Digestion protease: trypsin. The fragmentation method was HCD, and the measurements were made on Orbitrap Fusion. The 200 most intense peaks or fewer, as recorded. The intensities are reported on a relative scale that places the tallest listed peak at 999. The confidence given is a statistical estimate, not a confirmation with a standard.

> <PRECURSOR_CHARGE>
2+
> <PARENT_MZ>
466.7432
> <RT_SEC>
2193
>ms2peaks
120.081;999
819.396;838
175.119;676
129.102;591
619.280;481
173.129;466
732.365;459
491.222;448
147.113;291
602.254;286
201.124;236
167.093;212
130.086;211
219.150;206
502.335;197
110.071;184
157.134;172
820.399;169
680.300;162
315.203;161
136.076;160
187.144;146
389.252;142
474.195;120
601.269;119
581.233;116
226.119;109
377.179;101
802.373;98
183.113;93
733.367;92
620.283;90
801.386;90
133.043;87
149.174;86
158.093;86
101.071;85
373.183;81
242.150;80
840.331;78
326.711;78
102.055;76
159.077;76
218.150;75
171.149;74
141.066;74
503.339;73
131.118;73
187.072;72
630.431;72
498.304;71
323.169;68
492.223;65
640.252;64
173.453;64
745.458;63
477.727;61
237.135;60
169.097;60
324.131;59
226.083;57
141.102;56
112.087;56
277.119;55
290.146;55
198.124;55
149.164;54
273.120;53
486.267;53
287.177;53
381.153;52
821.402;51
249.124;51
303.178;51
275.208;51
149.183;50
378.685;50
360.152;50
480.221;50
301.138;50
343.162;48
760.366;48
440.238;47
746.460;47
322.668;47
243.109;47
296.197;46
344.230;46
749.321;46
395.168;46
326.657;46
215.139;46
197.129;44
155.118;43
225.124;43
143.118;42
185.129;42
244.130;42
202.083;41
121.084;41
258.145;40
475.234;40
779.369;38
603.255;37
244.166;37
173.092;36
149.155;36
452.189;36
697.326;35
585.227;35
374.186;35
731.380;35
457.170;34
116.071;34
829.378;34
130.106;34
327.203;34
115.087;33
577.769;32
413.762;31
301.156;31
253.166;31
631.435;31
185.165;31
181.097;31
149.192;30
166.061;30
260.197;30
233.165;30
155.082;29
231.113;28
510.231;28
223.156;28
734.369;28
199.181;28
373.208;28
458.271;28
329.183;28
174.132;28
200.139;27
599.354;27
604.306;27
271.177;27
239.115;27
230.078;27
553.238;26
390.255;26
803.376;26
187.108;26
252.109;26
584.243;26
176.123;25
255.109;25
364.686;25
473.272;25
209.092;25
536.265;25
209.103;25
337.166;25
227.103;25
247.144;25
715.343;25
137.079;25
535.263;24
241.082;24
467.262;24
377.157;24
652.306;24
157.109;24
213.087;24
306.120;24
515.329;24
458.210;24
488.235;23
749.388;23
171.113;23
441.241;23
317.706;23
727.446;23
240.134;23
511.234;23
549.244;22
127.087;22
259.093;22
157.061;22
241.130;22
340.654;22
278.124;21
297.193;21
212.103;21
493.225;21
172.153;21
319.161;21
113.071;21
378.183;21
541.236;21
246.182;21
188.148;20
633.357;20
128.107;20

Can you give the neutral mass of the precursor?
M = (m/z − 1.00728) × 2 = 931.472 Da.

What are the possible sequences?
ISLQNSDR
Confidence: 99%

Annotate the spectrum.
101.07 Q immonium, 112.09 R-NH3 immonium, 157.11 y1-H2O, 158.09 y1-NH3, 173.13 a2, 174.13 a2 isotope, 175.12 y1, 176.12 y1 isotope, 183.11 b2-H2O, 201.12 b2, 273.12 y2-NH3, 290.15 y2, 296.20 b3-H2O, 301.14 y5-H2O++, 329.18 internal SLQ, 360.15 y3-NH3, 377.18 y3, 378.18 y3 isotope, 474.20 y4-NH3, 491.22 y4, 492.22 y4 isotope, 493.23 y4 2nd isotope, 601.27 y5-H2O, 602.25 y5-NH3, 603.26 y5-NH3 isotope, 619.28 y5, 620.28 y5 isotope, 715.34 y6-NH3, 732.37 y6, 733.37 y6 isotope, 734.37 y6 2nd isotope, 801.39 y7-H2O, 802.37 y7-NH3, 803.38 y7-NH3 isotope, 819.40 y7, 820.40 y7 isotope, 821.40 y7 2nd isotope

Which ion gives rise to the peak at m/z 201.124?
That's b2 at m/z 201.124, in other words the first 2 residues (IS), charge 1+.

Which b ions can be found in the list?
b2.

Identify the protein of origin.
Protease HtpX homolog (htpX, Q8R664), residues 259 to 266.